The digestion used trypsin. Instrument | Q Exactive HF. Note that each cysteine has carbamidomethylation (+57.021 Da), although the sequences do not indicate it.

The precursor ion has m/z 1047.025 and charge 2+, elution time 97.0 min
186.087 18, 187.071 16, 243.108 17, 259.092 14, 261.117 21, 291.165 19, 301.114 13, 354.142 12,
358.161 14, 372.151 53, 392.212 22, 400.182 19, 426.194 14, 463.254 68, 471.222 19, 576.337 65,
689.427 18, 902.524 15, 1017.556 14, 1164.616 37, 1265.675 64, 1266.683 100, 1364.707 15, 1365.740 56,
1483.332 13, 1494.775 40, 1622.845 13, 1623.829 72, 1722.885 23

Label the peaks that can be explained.
- 291.165: y3 +GSK
- 392.212: y4 +T
- 463.254: y5 +A
- 576.337: y6 +I
- 689.427: y7 +I
- 902.524: y9 +NV
- 1017.556: y10 +D
- 1164.616: y11 +F
- 1265.675: y12 +T
- 1622.845: y15 +EEV
- 187.071: b2 +AD
- 372.151: b4 +GQ
- 471.222: b5 +V
- 354.142: b4-H2O
- 186.087: int GQ
- 259.092: int EE
- 301.114: int DGQ
- 358.161: int VEE
- 400.182: int DGQV

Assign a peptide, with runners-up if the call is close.
#1 ADGQVEEVTFDNVIIATGSK, 99%